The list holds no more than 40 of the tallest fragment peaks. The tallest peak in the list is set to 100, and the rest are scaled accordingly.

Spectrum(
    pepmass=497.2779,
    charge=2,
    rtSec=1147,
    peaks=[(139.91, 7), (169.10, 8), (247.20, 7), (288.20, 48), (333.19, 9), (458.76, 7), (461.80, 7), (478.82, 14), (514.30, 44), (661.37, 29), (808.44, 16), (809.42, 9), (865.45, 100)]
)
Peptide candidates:
1. KFGFELPR (0.50)
2. KGFFELPR (0.15)
3. another sequence or form (0.35)
Labelled peaks for the first candidate:
* 333.19 = b3
* 514.30 = y4
* 661.37 = y5
* 865.45 = y7

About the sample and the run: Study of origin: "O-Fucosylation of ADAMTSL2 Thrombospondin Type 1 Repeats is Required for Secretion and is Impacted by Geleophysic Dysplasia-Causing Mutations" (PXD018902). Origin (species): Mus musculus. Sample details: strain: HEK293T (expression host); material: purified recombinant ADAMTSL2-Myc-6xHis protein. The peptides result from digestion with trypsin. Fragment spectra were generated by HCD and measured on Q Exactive.